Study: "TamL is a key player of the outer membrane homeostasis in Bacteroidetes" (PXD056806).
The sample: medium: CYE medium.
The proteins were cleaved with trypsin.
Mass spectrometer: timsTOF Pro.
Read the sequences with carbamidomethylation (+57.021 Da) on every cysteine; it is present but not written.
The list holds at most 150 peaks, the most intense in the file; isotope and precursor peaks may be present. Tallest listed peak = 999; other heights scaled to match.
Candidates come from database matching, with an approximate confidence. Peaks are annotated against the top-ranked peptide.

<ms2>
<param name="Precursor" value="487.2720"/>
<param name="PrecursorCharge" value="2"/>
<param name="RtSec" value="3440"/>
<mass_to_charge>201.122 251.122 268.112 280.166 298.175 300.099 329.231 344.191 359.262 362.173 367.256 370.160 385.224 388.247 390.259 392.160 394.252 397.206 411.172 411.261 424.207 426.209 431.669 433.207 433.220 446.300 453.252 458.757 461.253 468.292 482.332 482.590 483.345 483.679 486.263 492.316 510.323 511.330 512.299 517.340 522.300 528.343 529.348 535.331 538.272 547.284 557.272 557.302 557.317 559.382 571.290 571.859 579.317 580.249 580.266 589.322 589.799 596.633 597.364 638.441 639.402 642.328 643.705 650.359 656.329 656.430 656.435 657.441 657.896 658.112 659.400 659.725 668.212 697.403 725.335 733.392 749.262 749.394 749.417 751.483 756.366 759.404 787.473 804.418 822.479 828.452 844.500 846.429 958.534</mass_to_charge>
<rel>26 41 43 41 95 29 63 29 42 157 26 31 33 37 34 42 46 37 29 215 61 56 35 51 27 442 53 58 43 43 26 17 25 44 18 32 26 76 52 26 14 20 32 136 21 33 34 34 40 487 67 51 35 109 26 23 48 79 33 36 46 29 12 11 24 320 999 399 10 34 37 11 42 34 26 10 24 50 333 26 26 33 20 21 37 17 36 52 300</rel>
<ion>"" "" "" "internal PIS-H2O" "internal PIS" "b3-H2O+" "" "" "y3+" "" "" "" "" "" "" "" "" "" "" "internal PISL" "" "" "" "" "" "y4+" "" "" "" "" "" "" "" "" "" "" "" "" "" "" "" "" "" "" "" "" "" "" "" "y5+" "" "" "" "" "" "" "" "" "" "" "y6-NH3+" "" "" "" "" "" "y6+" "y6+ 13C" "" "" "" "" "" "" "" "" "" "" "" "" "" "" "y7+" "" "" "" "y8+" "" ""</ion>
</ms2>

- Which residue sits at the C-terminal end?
  It is lysine (K).

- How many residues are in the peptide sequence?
  9 residues in total.

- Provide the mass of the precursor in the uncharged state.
  It comes to 972.529 Da, via (m/z − 1.00728) × 2.

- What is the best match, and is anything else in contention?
  EGMPISLVK
ID confidence: 0.99

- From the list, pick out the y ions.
  y3, y4, y5, y6, y7 and y8.

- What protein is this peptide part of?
  Large ribosomal subunit assembly factor BipA (bipA, A0A1M5JGF5), residues 231 to 239.